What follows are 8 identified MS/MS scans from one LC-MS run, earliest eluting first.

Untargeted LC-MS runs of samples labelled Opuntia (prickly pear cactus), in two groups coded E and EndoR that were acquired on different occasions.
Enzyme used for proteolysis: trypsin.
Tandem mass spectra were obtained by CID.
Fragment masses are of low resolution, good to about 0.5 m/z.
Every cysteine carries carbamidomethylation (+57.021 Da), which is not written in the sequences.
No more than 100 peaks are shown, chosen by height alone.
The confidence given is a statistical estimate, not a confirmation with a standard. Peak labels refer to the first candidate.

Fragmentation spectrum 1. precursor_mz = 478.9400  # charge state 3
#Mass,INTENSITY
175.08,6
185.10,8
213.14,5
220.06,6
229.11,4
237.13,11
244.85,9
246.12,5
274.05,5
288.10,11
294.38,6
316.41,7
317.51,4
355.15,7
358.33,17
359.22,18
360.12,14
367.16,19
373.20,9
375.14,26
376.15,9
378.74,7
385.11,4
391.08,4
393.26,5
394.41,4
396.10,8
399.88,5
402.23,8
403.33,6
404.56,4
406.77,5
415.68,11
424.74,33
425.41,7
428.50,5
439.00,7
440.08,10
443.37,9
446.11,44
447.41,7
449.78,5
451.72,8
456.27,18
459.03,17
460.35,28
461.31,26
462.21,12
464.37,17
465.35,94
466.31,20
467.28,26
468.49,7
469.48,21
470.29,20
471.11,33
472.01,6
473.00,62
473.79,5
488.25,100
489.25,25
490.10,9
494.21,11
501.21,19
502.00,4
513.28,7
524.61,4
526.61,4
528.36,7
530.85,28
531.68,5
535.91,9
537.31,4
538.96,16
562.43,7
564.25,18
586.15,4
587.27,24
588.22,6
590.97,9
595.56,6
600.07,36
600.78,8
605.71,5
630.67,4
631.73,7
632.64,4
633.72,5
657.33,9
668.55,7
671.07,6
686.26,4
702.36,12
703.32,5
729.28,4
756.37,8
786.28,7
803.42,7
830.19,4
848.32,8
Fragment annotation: 175.08 [y1], 288.10 [y2], 359.22 [y3], 488.25 [y4], 244.85 [y4^2], 587.27 [y5], 702.36 [y6], 803.42 [y7], 535.91 [y10^2], 600.07 [y11^2], 446.11 [y12^3], 237.13 [b2], 464.37 [b4], 367.16 [b7^2], 424.74 [b8^2], 538.96 [b10^2], 358.33 [b7-H2O^2], 465.35 [b9-H2O^2], 473.00 [precursor-H2O^3], 489.25 [y4+i], 588.22 [y5+i], 703.32 [y6+i]
Interpretation: VHKVPATDVEALR (confident)
Theoretical neutral mass: 1433.7991 Da; Backbone bonds with an ion: 11 of 12; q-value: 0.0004

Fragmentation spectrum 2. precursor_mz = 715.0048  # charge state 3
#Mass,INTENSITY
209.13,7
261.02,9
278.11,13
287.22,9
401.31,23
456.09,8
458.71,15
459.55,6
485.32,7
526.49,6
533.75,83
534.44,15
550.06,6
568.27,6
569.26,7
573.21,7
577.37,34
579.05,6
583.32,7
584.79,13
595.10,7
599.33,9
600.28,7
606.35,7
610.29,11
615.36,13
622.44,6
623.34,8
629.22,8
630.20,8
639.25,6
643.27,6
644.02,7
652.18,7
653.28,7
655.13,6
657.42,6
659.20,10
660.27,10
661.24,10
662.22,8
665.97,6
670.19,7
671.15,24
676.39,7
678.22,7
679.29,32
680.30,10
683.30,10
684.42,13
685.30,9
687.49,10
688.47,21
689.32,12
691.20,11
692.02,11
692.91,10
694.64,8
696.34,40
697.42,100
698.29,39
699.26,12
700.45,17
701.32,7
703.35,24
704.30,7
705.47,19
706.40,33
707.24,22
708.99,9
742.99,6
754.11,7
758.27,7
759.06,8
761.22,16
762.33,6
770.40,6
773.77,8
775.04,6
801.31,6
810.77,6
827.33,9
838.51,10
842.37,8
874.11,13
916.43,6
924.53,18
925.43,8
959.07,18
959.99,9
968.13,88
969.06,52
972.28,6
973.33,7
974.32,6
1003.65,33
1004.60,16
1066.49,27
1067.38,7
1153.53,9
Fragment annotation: 573.21 [y4], 287.22 [y4^2], 688.47 [y5], 401.31 [y6^2], 916.43 [y7], 458.71 [y7^2], 773.77 [y14^2], 838.51 [y15^2], 874.11 [y16^2], 924.53 [y17^2], 968.13 [y18^2], 1003.65 [y19^2], 209.13 [b2], 278.11 [b3-H2O], 689.32 [y5+i]
Interpretation: HASTAEQAASSADDLDELRR (confident)
Theoretical neutral mass: 2141.9938 Da; Backbone bonds with an ion: 10 of 19; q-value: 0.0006

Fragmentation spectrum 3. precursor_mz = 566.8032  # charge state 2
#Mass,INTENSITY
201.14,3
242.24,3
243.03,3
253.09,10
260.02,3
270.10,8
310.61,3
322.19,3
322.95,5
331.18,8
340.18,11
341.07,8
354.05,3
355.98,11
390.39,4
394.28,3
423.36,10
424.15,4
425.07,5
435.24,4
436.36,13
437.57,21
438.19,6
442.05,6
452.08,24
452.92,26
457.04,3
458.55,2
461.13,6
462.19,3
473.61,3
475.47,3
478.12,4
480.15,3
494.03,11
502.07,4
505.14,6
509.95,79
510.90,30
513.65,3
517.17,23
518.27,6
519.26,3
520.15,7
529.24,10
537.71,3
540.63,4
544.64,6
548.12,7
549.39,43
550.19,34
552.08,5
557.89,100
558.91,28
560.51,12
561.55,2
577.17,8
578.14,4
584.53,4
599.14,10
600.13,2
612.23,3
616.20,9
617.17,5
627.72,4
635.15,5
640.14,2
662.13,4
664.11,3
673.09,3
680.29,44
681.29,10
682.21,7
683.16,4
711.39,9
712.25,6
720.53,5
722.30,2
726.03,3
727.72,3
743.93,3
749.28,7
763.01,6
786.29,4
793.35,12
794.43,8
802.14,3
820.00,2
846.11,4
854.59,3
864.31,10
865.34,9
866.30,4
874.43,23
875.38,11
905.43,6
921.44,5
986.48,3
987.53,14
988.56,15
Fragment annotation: 331.18 [y3], 517.17 [y5], 680.29 [y6], 793.35 [y7], 921.44 [y8], 509.95 [y9^2], 340.18 [b3], 616.20 [b5], 986.48 [b9], 435.24 [b4-H2O], 599.14 [b5-NH3], 557.89 [precursor-H2O^2], 518.27 [y5+i], 600.13 [b5-NH3+i], 617.17 [b5+i], 681.29 [y6+i]
Interpretation: NPQLYGELAK (confident)
Theoretical neutral mass: 1131.5924 Da; Backbone bonds with an ion: 7 of 9; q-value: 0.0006

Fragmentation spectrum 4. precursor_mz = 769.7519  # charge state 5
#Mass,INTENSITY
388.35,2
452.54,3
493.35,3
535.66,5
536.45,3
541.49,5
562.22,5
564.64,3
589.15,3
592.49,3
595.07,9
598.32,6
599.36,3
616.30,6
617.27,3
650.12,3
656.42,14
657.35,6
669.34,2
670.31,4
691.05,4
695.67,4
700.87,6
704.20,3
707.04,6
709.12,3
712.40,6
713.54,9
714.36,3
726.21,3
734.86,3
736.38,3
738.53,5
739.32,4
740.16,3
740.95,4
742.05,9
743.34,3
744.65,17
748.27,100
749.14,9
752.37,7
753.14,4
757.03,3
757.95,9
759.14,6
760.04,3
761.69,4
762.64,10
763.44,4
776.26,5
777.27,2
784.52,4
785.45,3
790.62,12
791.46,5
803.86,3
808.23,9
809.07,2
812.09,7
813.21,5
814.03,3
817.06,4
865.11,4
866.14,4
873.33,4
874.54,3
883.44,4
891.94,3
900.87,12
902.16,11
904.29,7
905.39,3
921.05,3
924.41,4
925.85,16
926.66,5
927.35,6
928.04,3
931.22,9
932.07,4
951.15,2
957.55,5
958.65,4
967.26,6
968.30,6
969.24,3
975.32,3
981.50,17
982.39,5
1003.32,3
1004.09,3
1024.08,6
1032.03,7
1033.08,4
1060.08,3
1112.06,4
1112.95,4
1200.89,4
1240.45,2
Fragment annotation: 388.35 [y4], 616.30 [y6], 931.22 [y16^2], 742.05 [y19^3], 808.23 [y21^3], 748.27 [b14^2], 790.62 [b21^3], 981.50 [y17^2 or b26^3], 617.27 [y6+i]
Interpretation: GHVDLNDHTLYGTAQCTTDLRPEDCAQCLDAAVK (probable)
Theoretical neutral mass: 3843.7251 Da; Backbone bonds with an ion: 7 of 33; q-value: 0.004

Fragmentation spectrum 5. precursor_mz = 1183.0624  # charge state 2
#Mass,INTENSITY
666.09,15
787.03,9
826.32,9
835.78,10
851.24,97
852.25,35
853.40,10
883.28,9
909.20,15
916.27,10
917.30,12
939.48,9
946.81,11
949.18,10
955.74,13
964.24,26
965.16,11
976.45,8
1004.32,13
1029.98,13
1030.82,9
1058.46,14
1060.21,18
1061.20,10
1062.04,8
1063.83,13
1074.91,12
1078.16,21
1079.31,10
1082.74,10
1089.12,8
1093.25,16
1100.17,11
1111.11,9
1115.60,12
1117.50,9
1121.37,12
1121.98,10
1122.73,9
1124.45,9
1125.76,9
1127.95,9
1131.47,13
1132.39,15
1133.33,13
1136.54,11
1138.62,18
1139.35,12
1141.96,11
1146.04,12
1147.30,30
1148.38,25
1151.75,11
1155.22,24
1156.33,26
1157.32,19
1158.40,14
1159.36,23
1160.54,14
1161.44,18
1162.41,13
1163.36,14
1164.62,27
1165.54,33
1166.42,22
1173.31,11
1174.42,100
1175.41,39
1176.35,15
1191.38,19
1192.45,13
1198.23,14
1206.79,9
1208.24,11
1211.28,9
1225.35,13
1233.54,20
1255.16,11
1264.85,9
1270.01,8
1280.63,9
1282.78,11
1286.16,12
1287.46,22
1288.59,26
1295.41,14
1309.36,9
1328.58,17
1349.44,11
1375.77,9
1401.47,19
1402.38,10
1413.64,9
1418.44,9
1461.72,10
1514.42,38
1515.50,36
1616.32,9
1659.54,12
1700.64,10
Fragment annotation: 666.09 [y6], 851.24 [y8], 964.24 [y9], 1174.42 [y11], 1287.46 [y12], 1659.54 [y15], 949.18 [b8], 1078.16 [b9], 1191.38 [b10], 1401.47 [b12], 1514.42 [b13], 1060.21 [b9-H2O], 1173.31 [b10-H2O], 852.25 [y8+i], 965.16 [y9+i], 1079.31 [b9+i], 1175.41 [y11+i], 1192.45 [b10+i], 1402.38 [b12+i], 1515.50 [b13+i]
Interpretation: LDFQSDDQEIPLIGQSTSSER (probable)
Theoretical neutral mass: 2364.1081 Da; Backbone bonds with an ion: 7 of 20; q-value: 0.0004

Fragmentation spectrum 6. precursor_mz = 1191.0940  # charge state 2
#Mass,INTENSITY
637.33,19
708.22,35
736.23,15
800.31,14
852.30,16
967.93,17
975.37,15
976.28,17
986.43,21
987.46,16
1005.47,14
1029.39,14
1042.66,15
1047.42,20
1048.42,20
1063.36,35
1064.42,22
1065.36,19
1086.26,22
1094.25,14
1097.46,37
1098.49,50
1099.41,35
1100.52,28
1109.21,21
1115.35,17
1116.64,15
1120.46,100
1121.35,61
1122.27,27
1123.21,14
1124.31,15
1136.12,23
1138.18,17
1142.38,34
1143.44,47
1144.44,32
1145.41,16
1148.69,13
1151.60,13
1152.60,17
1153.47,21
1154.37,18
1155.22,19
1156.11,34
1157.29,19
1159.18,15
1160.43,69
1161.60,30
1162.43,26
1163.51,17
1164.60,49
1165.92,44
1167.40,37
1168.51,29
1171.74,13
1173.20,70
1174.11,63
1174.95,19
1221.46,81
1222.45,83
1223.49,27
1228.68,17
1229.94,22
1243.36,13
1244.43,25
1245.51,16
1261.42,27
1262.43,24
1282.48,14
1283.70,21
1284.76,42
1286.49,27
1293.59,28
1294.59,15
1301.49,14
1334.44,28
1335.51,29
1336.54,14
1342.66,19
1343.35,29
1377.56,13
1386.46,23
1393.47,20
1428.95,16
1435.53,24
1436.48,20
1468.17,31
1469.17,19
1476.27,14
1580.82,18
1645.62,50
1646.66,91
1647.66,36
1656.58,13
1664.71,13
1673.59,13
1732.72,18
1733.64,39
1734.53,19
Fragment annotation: 708.22 [y6], 852.30 [y8], 1063.36 [y10], 1120.46 [y11], 1221.46 [y12], 1334.44 [y13], 1435.53 [y14], 1645.62 [y16], 1732.72 [y17], 1098.49 [y21^2], 736.23 [b7], 1047.42 [b10], 1160.43 [b11], 1261.42 [b12], 1673.59 [b17], 1029.39 [b10-H2O], 1143.44 [b11-NH3], 1244.43 [b12-NH3], 1301.49 [b13-NH3], 1656.58 [b17-NH3], 1064.42 [y10+i], 1121.35 [y11+i], 1144.44 [b11-NH3+i], 1161.60 [b11+i], 1245.51 [b12-NH3+i], 1262.43 [b12+i], 1335.51 [y13+i], 1436.48 [y14+i]
Interpretation: ANGMFQSPLTLTGPNGSPYTVTK (confident)
Theoretical neutral mass: 2380.1733 Da; Backbone bonds with an ion: 10 of 22; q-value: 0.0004

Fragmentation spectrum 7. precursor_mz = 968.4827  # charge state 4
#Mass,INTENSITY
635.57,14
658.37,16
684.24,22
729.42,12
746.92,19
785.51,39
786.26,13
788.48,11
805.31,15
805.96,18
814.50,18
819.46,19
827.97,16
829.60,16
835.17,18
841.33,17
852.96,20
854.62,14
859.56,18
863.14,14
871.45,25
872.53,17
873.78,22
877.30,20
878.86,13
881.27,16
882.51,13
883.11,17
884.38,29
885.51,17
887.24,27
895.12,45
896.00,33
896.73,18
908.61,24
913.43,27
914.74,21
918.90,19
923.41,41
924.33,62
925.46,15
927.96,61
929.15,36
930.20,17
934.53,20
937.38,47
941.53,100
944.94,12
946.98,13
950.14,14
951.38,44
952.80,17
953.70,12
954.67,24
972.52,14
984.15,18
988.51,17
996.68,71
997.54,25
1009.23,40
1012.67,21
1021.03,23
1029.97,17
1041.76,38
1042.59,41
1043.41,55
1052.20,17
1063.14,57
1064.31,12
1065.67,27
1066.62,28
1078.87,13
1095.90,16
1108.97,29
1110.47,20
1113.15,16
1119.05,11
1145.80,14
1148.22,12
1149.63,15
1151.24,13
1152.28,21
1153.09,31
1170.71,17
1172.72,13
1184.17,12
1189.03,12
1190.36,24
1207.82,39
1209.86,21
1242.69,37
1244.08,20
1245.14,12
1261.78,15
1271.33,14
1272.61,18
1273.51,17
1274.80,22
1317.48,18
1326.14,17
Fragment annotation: 785.51 [y7], 927.96 [y17^2], 1041.76 [y20^2], 1207.82 [y23^2], 877.30 [b7], 1009.23 [b18^2], 1065.67 [b19^2], 1189.03 [b21^2], 996.68 [b27^3]
Interpretation: RIEMYSPQFYAACTAGGILSCGLTHMAVTPLDLVK (confident)
Theoretical neutral mass: 3869.8977 Da; Backbone bonds with an ion: 8 of 34; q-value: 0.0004

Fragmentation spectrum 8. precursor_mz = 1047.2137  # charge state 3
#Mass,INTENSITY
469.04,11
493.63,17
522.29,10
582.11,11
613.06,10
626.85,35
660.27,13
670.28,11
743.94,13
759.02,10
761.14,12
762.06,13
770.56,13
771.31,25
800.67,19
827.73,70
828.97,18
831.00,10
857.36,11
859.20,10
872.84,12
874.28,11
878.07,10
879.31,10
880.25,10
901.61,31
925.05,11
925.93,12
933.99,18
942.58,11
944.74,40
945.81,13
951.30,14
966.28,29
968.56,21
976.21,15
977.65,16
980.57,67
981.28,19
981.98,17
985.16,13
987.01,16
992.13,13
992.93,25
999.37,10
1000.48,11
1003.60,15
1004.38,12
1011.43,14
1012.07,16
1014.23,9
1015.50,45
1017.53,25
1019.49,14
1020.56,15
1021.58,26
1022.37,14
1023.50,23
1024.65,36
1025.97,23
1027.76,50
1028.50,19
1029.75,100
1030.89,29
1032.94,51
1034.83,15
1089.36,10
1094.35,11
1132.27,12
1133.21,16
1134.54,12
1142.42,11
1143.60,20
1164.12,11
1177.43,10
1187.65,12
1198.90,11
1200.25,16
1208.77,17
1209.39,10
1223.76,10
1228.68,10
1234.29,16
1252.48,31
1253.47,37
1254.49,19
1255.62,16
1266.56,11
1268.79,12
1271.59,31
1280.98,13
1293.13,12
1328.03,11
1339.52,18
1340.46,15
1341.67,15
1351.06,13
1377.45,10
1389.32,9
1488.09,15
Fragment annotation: 660.27 [y5], 874.28 [y7], 1252.48 [y11], 626.85 [y11^2], 800.67 [y14^2], 966.28 [y17^2], 1023.50 [y18^2], 827.73 [b16^2], 944.74 [b18^2], 992.93 [b19^2]
Interpretation: LGPEISVQGNVDPAYLFSPLPALTNEIER (probable)
Theoretical neutral mass: 3138.6237 Da; Backbone bonds with an ion: 8 of 28; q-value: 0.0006